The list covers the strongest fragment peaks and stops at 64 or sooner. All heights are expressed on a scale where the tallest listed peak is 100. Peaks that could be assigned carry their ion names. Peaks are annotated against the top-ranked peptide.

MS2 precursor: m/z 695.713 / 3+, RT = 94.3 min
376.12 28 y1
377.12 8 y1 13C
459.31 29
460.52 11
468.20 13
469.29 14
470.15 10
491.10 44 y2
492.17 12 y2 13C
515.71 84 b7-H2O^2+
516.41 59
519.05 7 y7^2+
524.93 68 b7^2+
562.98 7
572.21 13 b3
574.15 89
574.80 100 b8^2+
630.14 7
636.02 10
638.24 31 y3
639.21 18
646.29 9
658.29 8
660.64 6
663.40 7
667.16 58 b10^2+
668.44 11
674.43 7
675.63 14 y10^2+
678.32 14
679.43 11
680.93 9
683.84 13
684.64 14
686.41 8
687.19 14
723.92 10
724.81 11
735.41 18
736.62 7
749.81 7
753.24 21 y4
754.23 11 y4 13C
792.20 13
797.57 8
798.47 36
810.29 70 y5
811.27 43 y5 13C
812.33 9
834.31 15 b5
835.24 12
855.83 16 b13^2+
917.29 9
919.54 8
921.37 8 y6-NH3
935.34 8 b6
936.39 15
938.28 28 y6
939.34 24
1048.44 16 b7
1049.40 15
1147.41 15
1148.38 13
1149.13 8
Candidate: (+229.16)-NDIYVTLVQGDFDK(+229.16) - very strong
Modified residues: a TMT 6/10/11-plex tag on the N-terminus and a TMT 6/10/11-plex tag on K14 | Calculated mass: 2084.1196 Da | Source protein: Dedicator of cytokinesis protein 1 (DOCK1, Q14185) | Location: 426-439

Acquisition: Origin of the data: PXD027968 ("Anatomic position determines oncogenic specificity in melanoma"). Sample origin: Homo sapiens. Experimental condition: strain: WM3918; material: melanoma cells; genotype: CRKL overexpression; extract: anti-V5 immunoprecipitation; multiplexed groups: V5-tagged CRKL bait (6 replicates) and untagged CRKL control (5 replicates). Digestion of the proteins employed trypsin. Setup: Orbitrap Fusion Lumos, CID. Fragments were measured at unit resolution, so match them within 0.5 m/z.